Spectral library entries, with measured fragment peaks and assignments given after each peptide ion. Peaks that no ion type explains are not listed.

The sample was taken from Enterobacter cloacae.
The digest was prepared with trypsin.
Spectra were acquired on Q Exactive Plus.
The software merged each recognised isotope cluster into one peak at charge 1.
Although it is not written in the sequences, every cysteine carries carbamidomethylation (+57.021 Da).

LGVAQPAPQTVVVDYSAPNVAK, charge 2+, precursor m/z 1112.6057
157.10 ... 1 [int(GV)]; 169.10 ... 2 [int(PA)]; 171.11 ... 4 [b2+]; 200.10 ... 9 [int(AQ)]; 212.10 ... 2 [int(PN)];
218.15 ... 2 [y2+]; 226.12 ... 5 [int(QP)]; 228.13 ... 4 [int(GVA)]; 270.18 ... 14 [b3+]; 297.16 ... 2 [int(AQP)];
299.17 ... 3 [int(VAQ)]; 311.17 ... 4 [int(PNV)]; 313.22 ... 5 [a4+]; 327.17 ... 3 [int(PQT)]; 341.22 ... 13 [b4+];
356.19 ... 5 [int(GVAQ)]; 368.19 ... 1 [int(AQPA)]; 394.21 ... 3 [int(QPAP)]; 426.24 ... 4 [int(PQTV)]; 441.28 ... 8 [a5+];
451.27 ... 2 [b5-H2O+]; 452.25 ... 6 [b5-NH3+]; 469.28 ... 11 [b5+]; 511.29 ... 1 [y5-NH3+]; 525.30 ... 3 [int(PQTVV)];
528.32 ... 19 [y5+]; 549.30 ... 2 [b6-NH3+]; 566.33 ... 3 [b6+]; 594.32 ... 2 [int(PAPQTV)]; 599.35 ... 6 [y6+];
619.36 ... 1 [b7-H2O+]; 624.38 ... 2 [int(PQTVVV)]; 637.37 ... 11 [b7+]; 686.39 ... 5 [y7+]; 849.45 ... 14 [y8+];
964.48 ... 14 [y9+]; 1063.55 ... 16 [y10+]; 1162.61 ... 21 [y11+]; 1261.68 ... 9 [y12+]; 1362.73 ... 11 [y13+];
1490.79 ... 1 [y14+]; 1569.82 ... 5 [y15-H2O+]; 1587.84 ... 84 [y15+]; 1658.88 ... 4 [y16+]; 1737.91 ... 1 [y17-H2O+];
1738.90 ... 3 [y17-NH3+]; 1755.93 ... 100 [y17+]; 1865.98 ... 9 [y18-H2O+]; 1883.99 ... 2 [y18+]
Match probability: 0.99

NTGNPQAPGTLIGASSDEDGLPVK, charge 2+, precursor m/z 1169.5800
188.10 ... 1 [a2+]; 216.10 ... 6 [b2+]; 226.12 ... 11 [int(PQ)]; 273.12 ... 2 [b3+]; 297.16 ... 15 [int(PQA)];
340.16 ... 2 [int(NPQ)]; 343.23 ... 15 [y3+]; 369.15 ... 2 [b4-H2O+]; 369.21 ... 1 [int(PGTL)]; 370.14 ... 2 [b4-NH3+];
387.16 ... 8 [b4+]; 411.20 ... 2 [int(NPQA)]; 467.19 ... 1 [b5-NH3+]; 482.30 ... 3 [int(PGTLI)]; 484.22 ... 2 [b5+];
513.34 ... 8 [y5+]; 595.25 ... 7 [b6-NH3+]; 612.28 ... 4 [b6+]; 628.37 ... 2 [y6+]; 655.32 ... 1 [a7+];
666.29 ... 18 [b7-NH3+]; 683.31 ... 17 [b7+]; 757.41 ... 4 [y7+]; 872.43 ... 1 [y8+]; 921.41 ... 1 [b10-NH3+];
959.48 ... 4 [y9+]; 1028.49 ... 1 [y10-H2O+]; 1046.50 ... 7 [y10+]; 1117.54 ... 3 [y11+]; 1174.56 ... 26 [y12+];
1287.65 ... 12 [y13+]; 1400.73 ... 6 [y14+]; 1637.85 ... 6 [y17-H2O+]; 1655.85 ... 100 [y17+]; 1726.88 ... 17 [y18+];
1934.98 ... 2 [y20-NH3+]; 1952.00 ... 20 [y20+]
Match probability: 0.99

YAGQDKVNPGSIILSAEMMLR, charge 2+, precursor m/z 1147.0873
175.12 ... 3 [y1+]; 235.11 ... 2 [b2+]; 244.13 ... 1 [int(DK)]; 301.12 ... 2 [int(GQD)]; 420.19 ... 2 [b4+];
535.22 ... 5 [b5+]; 550.28 ... 3 [y4+]; 645.30 ... 1 [b6-H2O+]; 663.31 ... 6 [b6+]; 679.33 ... 2 [y5+];
734.39 ... 2 [a7+]; 744.37 ... 11 [b7-H2O+]; 750.36 ... 2 [y6+]; 762.38 ... 17 [b7+]; 837.40 ... 6 [y7+];
859.40 ... 3 [b8-NH3+]; 876.42 ... 18 [b8+]; 950.48 ... 7 [y8+]; 973.48 ... 1 [b9+]; 1063.57 ... 8 [y9+];
1138.09 ... 2 [precursor-H2O++]; 1176.65 ... 4 [y10+]; 1263.68 ... 2 [y11+]; 1320.70 ... 5 [y12+]; 1343.71 ... 2 [b13+];
1417.76 ... 57 [y13+]; 1456.78 ... 1 [b14+]; 1531.80 ... 42 [y14+]; 1630.87 ... 15 [y15+]; 1758.96 ... 8 [y16+];
1873.99 ... 4 [y17+]; 2059.07 ... 6 [y19+]; 2293.17 ... 100 [precursor+]
Match probability: 0.99

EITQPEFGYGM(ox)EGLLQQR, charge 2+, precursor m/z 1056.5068
175.12 ... 7 [y1+]; 199.11 ... 2 [int(PE-CO)]; 212.10 ... 6 [int(TQ-H2O)]; 215.14 ... 20 [a2+]; 225.12 ... 6 [b2-H2O+];
227.10 ... 9 [int(PE)]; 230.11 ... 17 [int(TQ)]; 243.13 ... 12 [b2+]; 303.18 ... 6 [y2+]; 325.19 ... 3 [int(ITQ-H2O)];
326.17 ... 16 [b3-H2O+]; 343.20 ... 4 [int(ITQ)]; 344.18 ... 2 [b3+]; 374.17 ... 5 [int(PEF)]; 431.24 ... 11 [y3+];
454.23 ... 7 [b4-H2O+]; 472.25 ... 3 [b4+]; 527.30 ... 1 [y4-NH3+]; 544.32 ... 11 [y4+]; 680.33 ... 2 [b6-H2O+];
714.43 ... 11 [y6+]; 843.47 ... 5 [y7+]; 983.52 ... 10 [y9-CH4SO+]; 1047.53 ... 22 [y9+]; 1146.60 ... 3 [y10-CH4SO+];
1203.62 ... 9 [y11-CH4SO+]; 1210.58 ... 5 [y10+]; 1267.61 ... 32 [y11+]; 1350.69 ... 10 [y12-CH4SO+]; 1414.68 ... 19 [y12+];
1479.73 ... 3 [y13-CH4SO+]; 1543.73 ... 5 [y13+]; 1576.78 ... 73 [y14-CH4SO+]; 1622.76 ... 6 [y14-H2O+]; 1640.78 ... 100 [y14+];
1750.83 ... 8 [y15-H2O+]
Match probability: 0.99

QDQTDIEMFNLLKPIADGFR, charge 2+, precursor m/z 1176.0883
175.12 ... 7 [y1+]; 226.08 ... 1 [b2-H2O+]; 244.09 ... 4 [b2+]; 327.13 ... 2 [int(DQT-H2O)]; 345.14 ... 3 [int(DQT)];
354.14 ... 2 [b3-H2O+]; 355.12 ... 7 [b3-NH3+]; 372.15 ... 5 [b3+]; 379.21 ... 45 [y3+]; 455.19 ... 2 [b4-H2O+];
456.17 ... 4 [b4-NH3+]; 459.21 ... 1 [int(TDIE)]; 460.17 ... 2 [int(DQTD)]; 473.20 ... 2 [b4+]; 494.24 ... 5 [y4+];
565.28 ... 7 [y5+]; 570.22 ... 7 [b5-H2O+]; 571.20 ... 13 [b5-NH3+]; 588.23 ... 9 [b5+]; 673.32 ... 2 [a6+];
678.36 ... 2 [y6+]; 683.30 ... 2 [b6-H2O+]; 684.29 ... 10 [b6-NH3+]; 701.31 ... 6 [b6+]; 757.40 ... 1 [y7-H2O+];
758.39 ... 2 [y7-NH3+]; 775.41 ... 100 [y7+]; 812.35 ... 4 [b7-H2O+]; 813.33 ... 11 [b7-NH3+]; 830.35 ... 4 [b7+];
886.48 ... 1 [y8-NH3+]; 887.49 ... 1 [y8-NH3+ iso1]; 903.51 ... 35 [y8+]; 943.39 ... 1 [b8-H2O+]; 944.37 ... 5 [b8-NH3+];
961.39 ... 4 [b8+]; 990.51 ... 3 [y17++]; 1016.59 ... 22 [y9+]; 1091.44 ... 2 [b9-NH3+]; 1108.47 ... 2 [b9+];
1129.68 ... 13 [y10+]; 1222.51 ... 3 [b10+]; 1226.69 ... 3 [y11-NH3+]; 1243.72 ... 25 [y11+]; 1317.59 ... 2 [b11-H2O+];
1318.57 ... 13 [b11-NH3+]; 1335.60 ... 5 [b11+]; 1373.76 ... 2 [y12-NH3+]; 1390.79 ... 27 [y12+]; 1431.64 ... 2 [b12-NH3+];
1504.80 ... 3 [y13-NH3+]; 1521.83 ... 32 [y13+]; 1632.87 ... 3 [y14-H2O+]; 1650.87 ... 41 [y14+]; 1763.96 ... 20 [y15+];
1861.94 ... 2 [y16-NH3+]; 1878.99 ... 10 [y16+]; 1954.97 ... 3 [b17-H2O+]; 2108.10 ... 10 [y18+]; 2223.12 ... 3 [y19+];
2351.18 ... 72 [precursor+]
Match probability: 0.99